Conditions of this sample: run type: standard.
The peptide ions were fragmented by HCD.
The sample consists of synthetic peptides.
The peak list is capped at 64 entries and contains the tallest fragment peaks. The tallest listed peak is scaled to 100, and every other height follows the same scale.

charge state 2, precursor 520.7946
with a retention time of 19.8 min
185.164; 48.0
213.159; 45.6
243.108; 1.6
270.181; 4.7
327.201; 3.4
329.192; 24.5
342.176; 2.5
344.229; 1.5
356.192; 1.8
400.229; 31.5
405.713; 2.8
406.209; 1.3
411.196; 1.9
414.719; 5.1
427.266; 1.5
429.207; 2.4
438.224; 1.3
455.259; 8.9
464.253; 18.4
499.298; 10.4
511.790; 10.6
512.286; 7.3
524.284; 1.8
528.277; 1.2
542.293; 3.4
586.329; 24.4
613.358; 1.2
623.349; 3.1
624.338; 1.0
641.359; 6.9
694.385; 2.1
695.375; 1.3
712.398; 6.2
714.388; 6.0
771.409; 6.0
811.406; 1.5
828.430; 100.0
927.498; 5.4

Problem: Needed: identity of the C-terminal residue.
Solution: The residue is arginine (R).

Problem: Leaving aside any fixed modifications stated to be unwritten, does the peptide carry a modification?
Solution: The answer is no.

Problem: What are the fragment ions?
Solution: 329.19 y3, 400.23 y4, 499.30 y5, 586.33 y6, 714.39 y7, 771.41 y8, 828.43 y9, 414.72 y9^2, 927.50 y10, 464.25 y10^2, 213.16 b2, 270.18 b3, 327.20 b4, 455.26 b5, 542.29 b6, 641.36 b7, 712.40 b8, 811.41 y9-17, 405.71 y9-18^2, 406.21 y9-17^2, 524.28 b6-18, 623.35 b7-18, 624.34 b7-17, 694.39 b8-18, 695.38 b8-17, 185.16 a2, 427.27 a5, 511.79 precursor-18^2, 512.29 precursor-17^2, 243.11 int GGQ, 342.18 int VGGQ

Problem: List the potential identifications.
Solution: IVGGQSVAPGR [almost certain]

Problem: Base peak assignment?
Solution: m/z: 828.430 | Ion: y9 | Description: the last 9 residues (GGQSVAPGR), charge 1+

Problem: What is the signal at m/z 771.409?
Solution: m/z 771.409 = y8; the last 8 residues (GQSVAPGR), charge 1+.

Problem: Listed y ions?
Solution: y3, y4, y5, y6, y7, y8, y9 and y10.

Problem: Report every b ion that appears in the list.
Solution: b2, b3, b4, b5, b6, b7 and b8.